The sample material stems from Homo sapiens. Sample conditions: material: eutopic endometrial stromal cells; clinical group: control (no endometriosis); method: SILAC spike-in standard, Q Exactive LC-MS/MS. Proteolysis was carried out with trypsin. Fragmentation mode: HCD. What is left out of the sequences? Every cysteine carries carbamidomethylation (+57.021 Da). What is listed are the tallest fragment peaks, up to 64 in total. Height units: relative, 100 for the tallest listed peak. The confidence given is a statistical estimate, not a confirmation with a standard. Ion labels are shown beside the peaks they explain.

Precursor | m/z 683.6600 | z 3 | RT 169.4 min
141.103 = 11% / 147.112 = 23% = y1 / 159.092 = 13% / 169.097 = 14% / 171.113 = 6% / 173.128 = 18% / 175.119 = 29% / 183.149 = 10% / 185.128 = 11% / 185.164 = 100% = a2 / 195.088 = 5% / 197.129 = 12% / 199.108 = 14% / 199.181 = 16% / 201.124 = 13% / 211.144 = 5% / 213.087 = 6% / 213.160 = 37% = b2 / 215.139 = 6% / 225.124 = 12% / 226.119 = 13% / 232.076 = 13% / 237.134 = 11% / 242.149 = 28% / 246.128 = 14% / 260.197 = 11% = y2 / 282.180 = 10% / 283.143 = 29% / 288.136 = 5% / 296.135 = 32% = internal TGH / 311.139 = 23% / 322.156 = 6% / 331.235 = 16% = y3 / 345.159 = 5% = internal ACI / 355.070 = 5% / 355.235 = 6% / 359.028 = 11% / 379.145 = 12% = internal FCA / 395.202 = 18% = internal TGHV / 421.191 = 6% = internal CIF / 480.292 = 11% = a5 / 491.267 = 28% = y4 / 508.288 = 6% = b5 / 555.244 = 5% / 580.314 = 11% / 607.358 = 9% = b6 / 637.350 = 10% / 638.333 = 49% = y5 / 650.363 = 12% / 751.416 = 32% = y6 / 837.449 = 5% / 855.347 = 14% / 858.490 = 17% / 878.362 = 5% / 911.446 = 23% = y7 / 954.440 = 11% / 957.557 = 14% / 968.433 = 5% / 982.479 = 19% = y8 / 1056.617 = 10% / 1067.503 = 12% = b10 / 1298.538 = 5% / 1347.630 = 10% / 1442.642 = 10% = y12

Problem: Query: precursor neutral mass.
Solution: First m/z − 1.00728, then × 3: 2047.958 Da.

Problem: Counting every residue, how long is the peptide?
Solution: A total of 18 residues.

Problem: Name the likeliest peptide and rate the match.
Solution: VLTGHVCQGDACIFCALK (confidence 99%)

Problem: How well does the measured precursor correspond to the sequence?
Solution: Against the calculated m/z of 683.6620, the error is -2.9 ppm.